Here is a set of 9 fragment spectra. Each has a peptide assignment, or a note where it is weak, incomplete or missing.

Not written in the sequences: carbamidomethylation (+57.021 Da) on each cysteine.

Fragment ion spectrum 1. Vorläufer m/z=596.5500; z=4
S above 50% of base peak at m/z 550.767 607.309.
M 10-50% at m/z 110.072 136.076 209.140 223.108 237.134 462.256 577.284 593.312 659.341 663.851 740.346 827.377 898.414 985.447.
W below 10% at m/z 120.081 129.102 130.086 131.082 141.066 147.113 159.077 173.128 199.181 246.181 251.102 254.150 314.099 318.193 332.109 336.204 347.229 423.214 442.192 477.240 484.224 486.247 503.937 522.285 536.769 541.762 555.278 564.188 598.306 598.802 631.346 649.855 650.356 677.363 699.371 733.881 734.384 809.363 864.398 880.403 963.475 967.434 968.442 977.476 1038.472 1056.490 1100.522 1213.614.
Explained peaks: 550.767 b9^2, 607.309 b10^2, 827.377 y7, 663.851 b11^2, 577.284 y5, 740.346 y6, 237.134 b2, 659.341 b5, 110.072 imm H, 209.140 a2, 985.447 y9, 898.414 y8, 136.076 imm Y, 223.108 internal SY-28, 462.256 y4, 734.384 b13-18^2 13C, 699.371 b12^2, 442.192 internal PSQE, 486.247 b8^2, 733.881 b13-18^2, 347.229 y3, 131.082 internal AS-28, 477.240 b8-18^2, 147.113 y1, 159.077 internal AS, 1056.490 y10, 555.278 internal PSQEL, 631.346 a5, 336.204 b3, 129.102 y1-18, 968.442 y9-18 13C, 967.434 y9-18, 1100.522 b9, 314.099 internal DDT-18, 246.181 y2, 318.193 b3-18, 1038.472 y10-18, 598.802 b10-17^2, 1213.614 b10, 332.109 internal DDT, 130.086 y1-17, 809.363 y7-18, 423.214 internal VWH, 522.285 b4, 541.762 b9-18^2, 484.224 y9-18^2, 598.306 b10-18^2, 880.403 y8-18, 251.102 internal SY, 141.066 internal AS-18
Suggested sequence: HVVWHPSQELLASASYDDTVK isolated at M+1 (90%)

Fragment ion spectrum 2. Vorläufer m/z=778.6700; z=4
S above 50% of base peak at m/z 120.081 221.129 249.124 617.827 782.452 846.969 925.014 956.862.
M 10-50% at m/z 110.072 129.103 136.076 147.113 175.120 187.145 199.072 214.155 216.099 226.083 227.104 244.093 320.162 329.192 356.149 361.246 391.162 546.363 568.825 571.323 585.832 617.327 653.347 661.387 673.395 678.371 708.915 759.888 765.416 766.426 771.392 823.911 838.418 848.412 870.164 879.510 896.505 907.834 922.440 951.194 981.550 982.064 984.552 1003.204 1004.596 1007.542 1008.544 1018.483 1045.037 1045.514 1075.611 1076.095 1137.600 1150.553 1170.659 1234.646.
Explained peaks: 925.014 y17^2, 846.969 y15^2, 120.081 imm F, 956.862 y26^3, 782.452 y14^2, 244.093 b2, 216.099 a2, 129.103 y1-18, 391.162 b3, 708.915 y13^2, 546.363 y5, 226.083 b2-18, 907.834 y25^3, 147.113 y1, 361.246 y3, 320.162 internal FAT, 896.505 y16^2, 981.550 y18^2, 673.395 y12^2, 329.192 internal ATR, 661.387 y6, 848.412 b15^2
Suggested sequence: NEFNLESKSTIGVEFATRSIQVDGKTIK (99%)

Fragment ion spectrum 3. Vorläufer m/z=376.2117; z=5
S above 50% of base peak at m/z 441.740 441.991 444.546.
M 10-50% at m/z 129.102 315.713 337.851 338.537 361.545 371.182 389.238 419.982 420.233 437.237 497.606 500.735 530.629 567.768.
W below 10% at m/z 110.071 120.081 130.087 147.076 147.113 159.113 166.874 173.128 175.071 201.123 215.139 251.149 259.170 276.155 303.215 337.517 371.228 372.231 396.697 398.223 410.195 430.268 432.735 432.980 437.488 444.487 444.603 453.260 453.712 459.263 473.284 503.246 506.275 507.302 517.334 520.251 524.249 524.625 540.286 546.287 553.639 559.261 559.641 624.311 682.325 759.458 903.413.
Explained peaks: 315.713 y5^2, 129.102 y1-18, 530.629 y13^3, 497.606 y12^3, 361.545 y9^3, 389.238 y3, 559.641 y14^3, 147.113 y1, 459.263 y11^3, 173.128 a2, 517.334 y4, 110.071 imm H, 624.311 b11^2, 130.087 y1-17, 759.458 y6, 276.155 y2, 473.284 y8^2, 201.123 b2, 259.170 y4^2, 371.228 y3-18
Suggested sequence: LSSVDRHHSVEIKIEK (99%)

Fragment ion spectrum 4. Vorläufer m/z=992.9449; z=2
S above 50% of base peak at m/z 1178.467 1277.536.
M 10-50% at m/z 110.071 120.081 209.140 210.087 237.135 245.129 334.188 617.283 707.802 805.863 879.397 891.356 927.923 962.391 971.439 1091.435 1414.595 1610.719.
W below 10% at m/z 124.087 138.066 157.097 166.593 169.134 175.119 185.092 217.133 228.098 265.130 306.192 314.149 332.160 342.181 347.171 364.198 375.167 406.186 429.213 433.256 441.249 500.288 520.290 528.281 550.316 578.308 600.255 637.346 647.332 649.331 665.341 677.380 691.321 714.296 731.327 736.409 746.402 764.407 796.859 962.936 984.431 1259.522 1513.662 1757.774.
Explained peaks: 1178.467 y10, 1277.536 y11, 707.802 y12^2, 1414.595 y12, 805.863 y14^2, 962.391 y8, 334.188 internal PVH, 110.071 imm H, 1610.719 y14, 617.283 y5, 237.135 internal VH, 1091.435 y9, 209.140 internal VH-28, 927.923 y16^2, 891.356 y7, 210.087 b2-18, 245.129 internal PF, 879.397 y15^2, 120.081 imm F, 1513.662 y13, 984.431 prec-17^2, 433.256 internal PVHV, 217.133 internal PF-28, 441.249 internal PFPV, 731.327 y6, 578.308 internal PFPVH, 175.119 y1, 677.380 internal PFPVHV, 228.098 b2, 375.167 b3, 600.255 y5-17, 1259.522 y11-18, 796.859 y14-18^2, 649.331 internal PVHVSE, 520.290 internal PVHVS, 406.186 y3, 1757.774 y15, 714.296 y6-17, 347.171 a3, 342.181 internal PFP
Suggested sequence: [Carbamyl]-SPFPVHVSEACNPNACR (99%)

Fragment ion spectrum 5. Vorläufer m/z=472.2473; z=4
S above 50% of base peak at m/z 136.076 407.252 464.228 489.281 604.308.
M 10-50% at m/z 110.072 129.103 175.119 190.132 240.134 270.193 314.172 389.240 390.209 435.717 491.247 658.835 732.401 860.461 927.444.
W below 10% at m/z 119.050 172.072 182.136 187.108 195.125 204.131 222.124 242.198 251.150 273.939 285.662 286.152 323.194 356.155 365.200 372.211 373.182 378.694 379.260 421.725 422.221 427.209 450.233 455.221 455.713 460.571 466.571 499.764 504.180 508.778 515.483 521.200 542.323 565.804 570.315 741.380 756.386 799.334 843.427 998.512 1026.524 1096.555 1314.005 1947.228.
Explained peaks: 464.228 b8^2, 407.252 b3, 604.308 y5, 136.076 imm Y, 489.281 y4, 390.209 y3, 732.401 y6, 927.444 b8, 658.835 y12^2, 175.119 y1, 435.717 b7^2, 389.240 b3-18, 110.072 imm H, 860.461 y7, 314.172 b5^2, 270.193 b2, 466.571 b12^3, 565.804 y10^2, 455.221 b8-18^2, 570.315 b4, 421.725 y7-18^2, 508.778 y9^2, 455.713 b8-17^2, 378.694 b6^2, 422.221 y7-17^2, 756.386 b6, 1026.524 b9, 843.427 y7-17, 285.662 b4^2, 204.131 b3^2, 379.260 a3, 187.108 internal VS, 542.323 a4, 242.198 a2, 172.072 internal NG, 427.209 b7-17^2, 251.150 internal LH, 373.182 y3-17, 286.152 y2-17, 195.125 b3-18^2
Suggested sequence: RLHYGENGVQKDVSQR (99%)

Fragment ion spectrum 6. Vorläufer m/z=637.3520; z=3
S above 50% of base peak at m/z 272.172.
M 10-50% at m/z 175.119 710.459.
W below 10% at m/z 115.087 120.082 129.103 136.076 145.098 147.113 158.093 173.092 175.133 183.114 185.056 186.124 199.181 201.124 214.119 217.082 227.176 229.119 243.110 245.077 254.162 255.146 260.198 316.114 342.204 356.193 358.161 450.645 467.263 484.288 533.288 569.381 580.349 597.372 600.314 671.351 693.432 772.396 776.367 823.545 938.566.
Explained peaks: 272.172 y2, 175.119 y1, 710.459 b6, 597.372 b5, 600.314 y5, 245.077 internal DE, 671.351 y6, 772.396 y7, 229.119 internal ID, 254.162 y2-18, 255.146 y2-17, 199.181 internal IL-28, 693.432 b6-17, 158.093 y1-17, 484.288 b4, 173.092 internal AT, 358.161 internal IDE, 823.545 b7, 217.082 internal DE-28, 356.193 internal NQI, 467.263 b4-17, 227.176 internal IL, 145.098 internal AT-28, 316.114 internal DEA, 938.566 b8, 342.204 internal IID, 243.110 internal NQ, 214.119 internal NV, 186.124 internal NV-28, 580.349 b5-17, 569.381 a5, 201.124 internal ID-28
Suggested sequence: KNQILIIDEATANVDPR (99%)

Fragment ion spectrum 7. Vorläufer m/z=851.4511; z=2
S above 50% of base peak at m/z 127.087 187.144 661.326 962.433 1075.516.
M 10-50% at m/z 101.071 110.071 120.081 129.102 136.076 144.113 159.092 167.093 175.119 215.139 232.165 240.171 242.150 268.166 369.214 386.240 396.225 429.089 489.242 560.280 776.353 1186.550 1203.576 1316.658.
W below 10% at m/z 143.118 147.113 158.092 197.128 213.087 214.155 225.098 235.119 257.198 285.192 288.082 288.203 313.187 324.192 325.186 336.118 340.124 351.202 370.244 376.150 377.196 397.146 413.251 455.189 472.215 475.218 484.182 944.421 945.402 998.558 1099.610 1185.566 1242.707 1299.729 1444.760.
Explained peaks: 962.433 y8, 661.326 y6, 1075.516 y9, 1203.576 y10, 386.240 b3, 175.119 y1, 776.353 y7, 1316.658 y11, 1186.550 y10-17, 242.150 internal LQ, 369.214 b3-17, 560.280 y5, 101.071 imm Q, 159.092 imm W, 489.242 y4, 1185.566 y10-18, 214.155 internal LQ-28, 472.215 y4-17, 158.092 y1-17, 945.402 y8-17, 944.421 y8-18, 370.244 internal KLQ, 1444.760 y12
Suggested sequence: [Carbamyl]-TIKLQIWDTAGQER (80%); or TIK[Carbamyl]LQIWDTAGQER (15%)
Same sequence; the site is what is uncertain.

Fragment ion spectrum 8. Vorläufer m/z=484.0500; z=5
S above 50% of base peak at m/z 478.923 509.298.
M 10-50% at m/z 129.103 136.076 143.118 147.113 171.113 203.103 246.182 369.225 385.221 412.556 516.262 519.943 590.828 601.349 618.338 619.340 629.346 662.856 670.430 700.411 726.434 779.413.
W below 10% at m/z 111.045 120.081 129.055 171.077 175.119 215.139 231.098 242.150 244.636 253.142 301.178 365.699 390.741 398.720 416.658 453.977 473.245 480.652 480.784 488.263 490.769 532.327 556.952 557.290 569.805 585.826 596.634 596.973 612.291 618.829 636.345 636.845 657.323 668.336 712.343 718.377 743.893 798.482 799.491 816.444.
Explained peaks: 516.262 b4, 246.182 y2, 629.346 b5, 779.413 y14^2, 385.221 b3, 601.349 a5, 129.103 y1-18, 519.943 y14^3, 618.338 y5, 147.113 y1, 585.826 y10^2, 596.973 y16^3 13C, 636.845 y11^2 13C, 816.444 y7, 596.634 y16^3, 365.699 b6^2, 473.245 y8^2, 743.893 y13^2, 480.652 prec-17^5, 636.345 y11^2, 488.263 a4
Suggested sequence: IRDMITEASQTPKEPTKEDVK (90%)

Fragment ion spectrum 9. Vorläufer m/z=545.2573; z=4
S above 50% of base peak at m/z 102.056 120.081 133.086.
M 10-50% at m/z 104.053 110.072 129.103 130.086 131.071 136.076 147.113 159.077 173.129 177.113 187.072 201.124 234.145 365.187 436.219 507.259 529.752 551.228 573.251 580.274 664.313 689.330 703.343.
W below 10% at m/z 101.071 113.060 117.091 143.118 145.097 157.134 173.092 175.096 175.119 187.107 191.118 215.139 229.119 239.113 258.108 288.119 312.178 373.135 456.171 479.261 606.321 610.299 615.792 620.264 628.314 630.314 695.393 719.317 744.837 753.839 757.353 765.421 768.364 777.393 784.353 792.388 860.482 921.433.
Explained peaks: 120.081 imm F, 102.056 imm E, 129.103 y1-18, 201.124 b2, 507.259 y5, 234.145 y2, 580.274 y11^2, 147.113 y1, 529.752 y10^2, 689.330 y13^2, 573.251 b6, 187.072 internal GE, 365.187 y3, 110.072 imm H, 173.129 a2, 436.219 y4, 130.086 y1-17, 104.053 imm M, 159.077 internal TG, 921.433 y9, 229.119 internal VE, 615.792 y12^2, 239.113 internal TH, 753.839 y14^2, 744.837 y14-18^2, 145.097 internal AT-28, 606.321 y6, 288.119 internal TGE, 373.135 internal GEAD, 173.092 internal AT, 792.388 y8, 258.108 internal GEA
Suggested sequence: VTGEADVEFATHEDAVAAMSK (98%)

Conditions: The biological material was derived from Homo sapiens. Proteolysis was carried out with trypsin. Peptides were fragmented with HCD.